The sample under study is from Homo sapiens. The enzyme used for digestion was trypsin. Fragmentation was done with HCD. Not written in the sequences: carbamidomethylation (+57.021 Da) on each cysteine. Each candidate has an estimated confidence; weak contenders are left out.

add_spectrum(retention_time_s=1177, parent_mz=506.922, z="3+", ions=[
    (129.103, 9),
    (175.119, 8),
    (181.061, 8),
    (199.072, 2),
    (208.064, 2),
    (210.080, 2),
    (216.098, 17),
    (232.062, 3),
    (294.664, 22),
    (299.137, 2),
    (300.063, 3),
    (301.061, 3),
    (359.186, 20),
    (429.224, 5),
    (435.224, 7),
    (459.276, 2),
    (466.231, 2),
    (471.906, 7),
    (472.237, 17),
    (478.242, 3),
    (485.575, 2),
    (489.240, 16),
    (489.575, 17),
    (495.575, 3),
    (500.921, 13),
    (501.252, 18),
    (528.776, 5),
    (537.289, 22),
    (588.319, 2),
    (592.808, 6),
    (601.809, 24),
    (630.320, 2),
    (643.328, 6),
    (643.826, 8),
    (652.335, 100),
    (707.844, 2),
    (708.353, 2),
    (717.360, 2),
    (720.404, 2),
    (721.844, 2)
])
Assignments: 175.12 (y1 +R), 459.28 (y3 +RQ), 588.32 (y4 +E), 294.66 (y4++), 717.36 (y5 +E), 359.19 (y5++), 537.29 (y8++ +KLD), 601.81 (y9++ +E), 652.34 (y10++ +T), 435.22 (y10+++), 216.10 (b2 +SQ), 528.78 (y8-NH3++), 592.81 (y9-H2O++), 643.33 (y10-H2O++), 643.83 (y10-NH3++), 707.84 (y11-NH3++), 199.07 (b2-NH3), 299.14 (b3-H2O), 500.92 (prec-H2O+++), 501.25 (prec-NH3+++)
Leading candidate: SQTEKLDEERQR
Confidence: 0.99
Formula: C60H103N21O25
Calculated mass: 1517.7434 Da
Intensity explained: 72%
Cleavages seen: 7 of 11
Measured neutral mass: 1517.744 Da